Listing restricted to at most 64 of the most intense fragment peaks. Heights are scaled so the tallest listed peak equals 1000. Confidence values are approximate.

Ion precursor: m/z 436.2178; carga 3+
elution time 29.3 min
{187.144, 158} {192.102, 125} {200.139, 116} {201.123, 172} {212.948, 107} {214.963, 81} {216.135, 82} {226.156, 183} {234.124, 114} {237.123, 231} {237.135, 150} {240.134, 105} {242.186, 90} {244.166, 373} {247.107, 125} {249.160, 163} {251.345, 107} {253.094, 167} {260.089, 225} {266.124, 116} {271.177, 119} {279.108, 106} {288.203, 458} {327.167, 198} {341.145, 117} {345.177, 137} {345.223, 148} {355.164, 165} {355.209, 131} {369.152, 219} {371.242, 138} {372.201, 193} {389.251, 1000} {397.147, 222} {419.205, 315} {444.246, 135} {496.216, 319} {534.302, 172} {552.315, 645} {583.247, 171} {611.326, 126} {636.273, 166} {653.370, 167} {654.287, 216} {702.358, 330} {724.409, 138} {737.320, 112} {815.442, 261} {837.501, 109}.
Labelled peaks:
389.25,y3
552.32,y4
288.20,y2
496.22,b5
260.09,b3
397.15,b4
369.15,a4
654.29,b7
534.30,y4-H2O
583.25,b6
253.09,int. DH
636.27,b7-H2O
237.14,int. HV
371.24,y3-H2O
271.18,y2-NH3
737.32,b8-H2O
Ranking:
1) GSDHVSATYTLR (confident, 99%)
PTMs: none
Chemical formula: C55H87N17O20
Monoisotopic mass: 1305.6313 Da
From protein: Outer membrane lipoprotein Blc (blc, Q8KBG4)
Order not fixed by the main ion series: G1-D3, L11-R12

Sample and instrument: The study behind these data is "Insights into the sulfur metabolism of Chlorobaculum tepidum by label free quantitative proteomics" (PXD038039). The sample derives from Chlorobaculum tepidum TLS. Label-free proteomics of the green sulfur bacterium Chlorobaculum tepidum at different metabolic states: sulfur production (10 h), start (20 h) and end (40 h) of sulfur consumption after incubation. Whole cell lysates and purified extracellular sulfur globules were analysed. Digestion protease: trypsin. MS2 fragmentation method: HCD.